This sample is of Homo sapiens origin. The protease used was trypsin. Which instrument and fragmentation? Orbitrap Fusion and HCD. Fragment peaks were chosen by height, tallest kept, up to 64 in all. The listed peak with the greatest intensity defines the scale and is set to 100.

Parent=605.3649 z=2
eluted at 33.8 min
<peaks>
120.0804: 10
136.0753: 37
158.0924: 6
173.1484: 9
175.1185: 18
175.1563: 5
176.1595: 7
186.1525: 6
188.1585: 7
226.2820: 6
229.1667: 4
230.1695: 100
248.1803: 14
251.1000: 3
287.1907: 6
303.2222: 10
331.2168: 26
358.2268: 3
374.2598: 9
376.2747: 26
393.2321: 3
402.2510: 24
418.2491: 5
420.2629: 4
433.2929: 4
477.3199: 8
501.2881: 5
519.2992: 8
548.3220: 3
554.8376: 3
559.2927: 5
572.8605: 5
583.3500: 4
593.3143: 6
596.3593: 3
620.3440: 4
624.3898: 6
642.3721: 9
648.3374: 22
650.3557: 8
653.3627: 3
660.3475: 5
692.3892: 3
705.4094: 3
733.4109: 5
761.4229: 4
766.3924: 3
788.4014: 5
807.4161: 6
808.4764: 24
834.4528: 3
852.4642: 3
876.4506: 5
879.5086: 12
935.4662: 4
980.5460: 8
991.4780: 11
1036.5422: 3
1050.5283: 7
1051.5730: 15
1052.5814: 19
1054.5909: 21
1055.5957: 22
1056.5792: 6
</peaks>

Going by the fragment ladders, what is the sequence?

Neutral mass 1208.715 Da (precursor m/z 605.3649, 2+).

y ions: C-terminus first, starting mass water plus a proton (19.018):
y1 376.2747: +357.2569 = K(+229.16)
y2 477.3199: +101.0452 = T
y3 624.3898: +147.0699 = F
y5 808.4764: +184.0866 = a gap that fits P + S (order open)
y6 879.5086: +71.0322 = A
Intact peptide (MH+) less the final y ion: 330.21 = T with the terminal +229.16

Beginning at a proton (1.007), read the b ions from the N-terminus:
b1 331.2168: +330.2095 = T with the terminal +229.16
b2 402.2510: +71.0342 = A
b ion 733.4109: +331.1599 = residues not identified by this step
b ion 834.4528: +101.0419 = T
Gap between the last b ion and the whole peptide (MH+, less water): 357.26 = K(+229.16)

Result: [+229.1629]-TA[184.0866]FTK[+229.1629], incomplete where a mass is shown.

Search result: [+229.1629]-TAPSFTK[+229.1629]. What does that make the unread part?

The gap of 184.0866 is PS, calculated 184.085.
Peptide mass: 1208.717 Da (calculated).

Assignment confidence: good, 95%
What each peak is:
immonium F: 120.0804
whole tag: 230.1695
a1: 303.2222
b1: 331.2168
a2: 374.2598
y1: 376.2747
b2: 402.2510
y2: 477.3199
prec-H2O 2+: 596.3593
y3: 624.3898
a5: 705.4094
b5: 733.4109
y5: 808.4764
b6: 834.4528
y6: 879.5086